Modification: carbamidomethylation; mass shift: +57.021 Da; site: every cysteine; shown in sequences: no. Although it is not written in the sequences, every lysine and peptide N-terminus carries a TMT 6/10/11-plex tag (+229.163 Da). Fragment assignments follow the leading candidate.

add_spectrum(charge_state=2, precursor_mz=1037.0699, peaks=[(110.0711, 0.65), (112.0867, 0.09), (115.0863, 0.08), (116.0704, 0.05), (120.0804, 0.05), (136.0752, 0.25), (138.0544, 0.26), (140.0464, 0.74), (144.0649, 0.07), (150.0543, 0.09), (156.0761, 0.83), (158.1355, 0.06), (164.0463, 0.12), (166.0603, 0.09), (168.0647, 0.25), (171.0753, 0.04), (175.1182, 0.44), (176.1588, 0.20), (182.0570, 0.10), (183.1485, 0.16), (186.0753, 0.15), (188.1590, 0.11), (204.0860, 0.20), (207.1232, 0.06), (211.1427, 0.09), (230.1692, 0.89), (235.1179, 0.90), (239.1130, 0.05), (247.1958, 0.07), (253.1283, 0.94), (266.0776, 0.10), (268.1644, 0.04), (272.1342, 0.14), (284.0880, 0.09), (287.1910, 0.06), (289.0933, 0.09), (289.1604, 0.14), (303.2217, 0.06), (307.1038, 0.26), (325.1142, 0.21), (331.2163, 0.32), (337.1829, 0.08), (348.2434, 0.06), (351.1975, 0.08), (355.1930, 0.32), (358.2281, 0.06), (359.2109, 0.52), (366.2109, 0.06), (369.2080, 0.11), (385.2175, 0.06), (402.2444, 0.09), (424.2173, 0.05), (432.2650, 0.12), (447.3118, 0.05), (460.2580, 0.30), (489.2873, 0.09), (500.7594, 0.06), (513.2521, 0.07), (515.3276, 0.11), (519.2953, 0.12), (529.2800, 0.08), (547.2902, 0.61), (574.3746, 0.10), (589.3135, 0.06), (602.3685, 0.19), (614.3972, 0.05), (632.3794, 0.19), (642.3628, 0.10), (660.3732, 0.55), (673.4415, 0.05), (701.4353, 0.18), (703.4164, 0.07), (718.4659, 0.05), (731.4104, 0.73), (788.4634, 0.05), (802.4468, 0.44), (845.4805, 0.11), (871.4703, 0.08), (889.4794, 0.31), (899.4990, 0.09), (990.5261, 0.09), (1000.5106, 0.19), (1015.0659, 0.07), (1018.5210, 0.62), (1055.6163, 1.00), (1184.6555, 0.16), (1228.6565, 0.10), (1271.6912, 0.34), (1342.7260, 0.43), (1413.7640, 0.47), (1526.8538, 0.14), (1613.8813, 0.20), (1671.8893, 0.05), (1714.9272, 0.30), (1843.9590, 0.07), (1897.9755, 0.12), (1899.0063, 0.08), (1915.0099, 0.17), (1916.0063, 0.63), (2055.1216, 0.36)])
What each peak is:
* 175.1182 = y1
* 289.1604 = y2
* 402.2444 = y3
* 515.3276 = y4
* 614.3972 = y5
* 788.4634 = y7
* 845.4805 = y8
* 1055.6163 = y10
* 1184.6555 = y11
* 1271.6912 = y12
* 1342.7260 = y13
* 1413.7640 = y14
* 1526.8538 = y15
* 1613.8813 = y16
* 1714.9272 = y17
* 359.2109 = b1
* 460.2580 = b2
* 547.2902 = b3
* 660.3732 = b4
* 731.4104 = b5
* 802.4468 = b6
* 889.4794 = b7
* 1018.5210 = b8
* 1228.6565 = b10
* 1671.8893 = b15
* 1899.0063 = b17
* 272.1342 = y2-NH3
* 385.2175 = y3-NH3
* 529.2800 = b3-H2O
* 642.3628 = b4-H2O
* 871.4703 = b7-H2O
* 1000.5106 = b8-H2O
* 331.2163 = a1
* 432.2650 = a2
* 519.2953 = a3
* 632.3794 = a4
* 703.4164 = a5
* 990.5261 = a8
* 183.1485 = int(PL-CO)
* 211.1427 = int(PL)
* 268.1644 = int(PLG)
* 355.1930 = int(PLGS)
* 112.0867 = R-NH3 immonium
* 230.1692 = intact tag
Putative peptide: ETSLAASEPLGSSVLLNR
Certainty: very high, 99%
Modifications: only the fixed ones
Elemental formula: C86[13C]4H154N23[15N]O31
Monoisotopic mass: 2072.1316 Da
Precursor error: -3.1 ppm
Backbone bonds with an ion: 15 of 17
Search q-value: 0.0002
Species: Nematostella vectensis
Stretches of unproven order: P9-L10

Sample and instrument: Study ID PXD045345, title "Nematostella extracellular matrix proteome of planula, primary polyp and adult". The sample was obtained from Nematostella vectensis. Sample details: material: decellularized mesoglea (extracellular matrix). The peptides come from proteins digested with trypsin. Source instrument: Q Exactive.